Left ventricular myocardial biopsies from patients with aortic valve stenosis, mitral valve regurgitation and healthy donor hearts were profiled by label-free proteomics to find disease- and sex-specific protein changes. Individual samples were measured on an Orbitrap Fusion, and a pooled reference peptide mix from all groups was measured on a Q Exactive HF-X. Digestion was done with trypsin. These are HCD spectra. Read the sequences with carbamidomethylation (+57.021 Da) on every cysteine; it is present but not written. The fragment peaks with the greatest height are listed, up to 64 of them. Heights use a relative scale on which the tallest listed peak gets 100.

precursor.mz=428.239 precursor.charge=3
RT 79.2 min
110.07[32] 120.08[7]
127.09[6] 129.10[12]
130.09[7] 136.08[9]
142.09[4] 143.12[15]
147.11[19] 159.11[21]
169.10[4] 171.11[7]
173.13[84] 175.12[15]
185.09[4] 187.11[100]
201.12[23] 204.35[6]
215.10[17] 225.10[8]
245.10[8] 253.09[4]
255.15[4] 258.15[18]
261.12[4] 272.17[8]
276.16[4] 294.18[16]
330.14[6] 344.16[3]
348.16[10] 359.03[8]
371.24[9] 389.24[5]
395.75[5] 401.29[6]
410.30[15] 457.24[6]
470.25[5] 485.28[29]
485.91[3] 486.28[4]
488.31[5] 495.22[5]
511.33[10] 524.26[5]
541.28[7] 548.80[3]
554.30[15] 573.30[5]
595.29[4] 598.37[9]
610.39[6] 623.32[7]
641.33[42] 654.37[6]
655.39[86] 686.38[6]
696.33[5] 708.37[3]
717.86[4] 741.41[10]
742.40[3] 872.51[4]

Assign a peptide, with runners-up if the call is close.
SVSHAVDVVLEK
Confidence in the match: 99%

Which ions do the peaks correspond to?
187.11 b2+ | 110.07 imm. H | 159.11 a2+ | 147.11 y1+ | 258.15 y2-H2O+ | 129.10 y1-H2O+ | 130.09 y1-NH3+ | 696.33 b7+ | 389.24 y3+ | 488.31 y4+ | 872.51 y8+ | 169.10 b2-H2O+ | 276.16 y2+ | 548.80 y10++